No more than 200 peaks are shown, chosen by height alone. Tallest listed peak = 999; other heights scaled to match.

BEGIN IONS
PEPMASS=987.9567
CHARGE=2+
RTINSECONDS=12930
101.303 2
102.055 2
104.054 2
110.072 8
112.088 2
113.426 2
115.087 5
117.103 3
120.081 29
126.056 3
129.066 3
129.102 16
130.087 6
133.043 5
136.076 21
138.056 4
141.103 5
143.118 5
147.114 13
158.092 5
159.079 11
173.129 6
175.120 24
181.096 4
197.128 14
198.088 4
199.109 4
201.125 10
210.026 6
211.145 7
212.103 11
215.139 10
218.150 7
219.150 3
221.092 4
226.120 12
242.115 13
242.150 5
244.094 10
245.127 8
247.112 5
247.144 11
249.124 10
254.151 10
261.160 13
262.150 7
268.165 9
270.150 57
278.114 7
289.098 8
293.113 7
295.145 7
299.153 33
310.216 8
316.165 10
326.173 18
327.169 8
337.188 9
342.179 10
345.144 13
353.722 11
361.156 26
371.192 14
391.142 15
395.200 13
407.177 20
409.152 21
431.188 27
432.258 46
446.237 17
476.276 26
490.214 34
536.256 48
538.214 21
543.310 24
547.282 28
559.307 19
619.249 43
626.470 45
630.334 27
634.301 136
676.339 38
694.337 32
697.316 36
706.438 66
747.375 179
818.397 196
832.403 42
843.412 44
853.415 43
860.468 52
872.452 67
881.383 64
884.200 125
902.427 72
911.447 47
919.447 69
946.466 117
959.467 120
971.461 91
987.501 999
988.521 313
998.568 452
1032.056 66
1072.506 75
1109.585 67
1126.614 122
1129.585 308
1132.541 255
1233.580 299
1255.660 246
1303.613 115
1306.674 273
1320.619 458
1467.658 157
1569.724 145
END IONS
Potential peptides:
1) VC(+57.02)FTFSTWQAAEDAVSR (prob. 98%)
Modified residues: carbamidomethylation on C2 | Monoisotopic mass: 1973.8942 Da | Share of listed intensity explained: 29% | Cleavages seen: 13 of 16 | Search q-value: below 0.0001 | Protein match: RNA binding motif-containing protein (BN1205_018170, B9Q655) | Position in protein: 1342-1358 | Organism: Toxoplasma gondii | Order not fixed by the main ion series: V1-F3, A14-V15
What each peak is: imm E = 102.055, imm R-17 = 112.088, imm F = 120.081, imm C(cam) = 133.043, y1-17 = 158.092, y1 = 175.120, y2-17 = 245.127, y2 = 262.150, C(+57.02)FT-18 internal = 391.142, b3 = 407.177, C(+57.02)FT internal = 409.152, y4 = 432.258, b4-18 = 490.214, y5 = 547.282, y6 = 676.339, y7 = 747.375, y8 = 818.397, y9 = 946.466, y10 = 1132.541, y11 = 1233.580, y12-17 = 1303.613, y12 = 1320.619, y13 = 1467.658

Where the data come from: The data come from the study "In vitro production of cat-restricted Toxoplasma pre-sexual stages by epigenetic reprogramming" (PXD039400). Species in the dataset: Homo sapiens and Toxoplasma gondii RH. Protease: trypsin. Instrument for these spectra: Q Exactive HF.